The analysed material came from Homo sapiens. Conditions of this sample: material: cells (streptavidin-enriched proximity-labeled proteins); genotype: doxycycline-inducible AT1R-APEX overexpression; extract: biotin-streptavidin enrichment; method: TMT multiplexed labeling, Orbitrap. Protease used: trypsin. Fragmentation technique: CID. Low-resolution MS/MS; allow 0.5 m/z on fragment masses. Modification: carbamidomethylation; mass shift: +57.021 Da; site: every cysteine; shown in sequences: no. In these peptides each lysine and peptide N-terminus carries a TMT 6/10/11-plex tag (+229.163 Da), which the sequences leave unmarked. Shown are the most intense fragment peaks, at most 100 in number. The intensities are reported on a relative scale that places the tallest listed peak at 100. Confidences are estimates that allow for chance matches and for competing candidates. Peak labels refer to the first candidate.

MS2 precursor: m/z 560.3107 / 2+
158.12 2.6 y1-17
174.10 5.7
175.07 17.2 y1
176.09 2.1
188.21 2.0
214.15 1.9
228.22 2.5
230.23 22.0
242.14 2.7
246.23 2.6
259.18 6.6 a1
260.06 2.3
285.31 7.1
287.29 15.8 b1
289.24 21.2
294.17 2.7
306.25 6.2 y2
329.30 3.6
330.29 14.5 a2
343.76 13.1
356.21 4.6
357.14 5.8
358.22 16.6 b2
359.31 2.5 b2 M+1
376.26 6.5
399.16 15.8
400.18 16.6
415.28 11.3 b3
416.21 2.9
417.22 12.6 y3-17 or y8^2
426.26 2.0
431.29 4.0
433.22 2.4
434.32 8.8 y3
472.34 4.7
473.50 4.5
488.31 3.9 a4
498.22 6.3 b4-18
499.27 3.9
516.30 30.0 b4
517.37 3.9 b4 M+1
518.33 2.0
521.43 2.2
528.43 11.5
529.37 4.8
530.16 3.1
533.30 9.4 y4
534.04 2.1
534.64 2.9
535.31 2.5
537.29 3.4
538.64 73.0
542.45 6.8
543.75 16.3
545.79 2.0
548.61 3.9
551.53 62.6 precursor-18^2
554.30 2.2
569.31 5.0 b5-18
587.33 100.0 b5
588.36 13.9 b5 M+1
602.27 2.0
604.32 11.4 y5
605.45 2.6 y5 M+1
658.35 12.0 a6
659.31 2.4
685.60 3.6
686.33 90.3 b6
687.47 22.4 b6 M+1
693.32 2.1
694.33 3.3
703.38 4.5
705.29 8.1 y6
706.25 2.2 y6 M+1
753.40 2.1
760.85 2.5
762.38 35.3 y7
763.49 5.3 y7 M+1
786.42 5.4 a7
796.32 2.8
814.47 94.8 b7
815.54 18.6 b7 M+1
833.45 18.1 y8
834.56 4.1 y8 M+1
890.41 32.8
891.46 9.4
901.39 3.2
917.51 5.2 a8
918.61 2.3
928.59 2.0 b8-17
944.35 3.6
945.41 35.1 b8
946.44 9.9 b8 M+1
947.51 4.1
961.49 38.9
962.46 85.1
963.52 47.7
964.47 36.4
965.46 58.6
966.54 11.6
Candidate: GAGTAVQMR
Conf.: 99%
PTMs: only the fixed ones; Chemical formula: C43[13C]4H83N14[15N]O14S; Calculated mass: 1118.6069 Da; Error: -0.1 ppm; Bonds covered: 8 of 8; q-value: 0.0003; Residues whose order the peaks leave open: none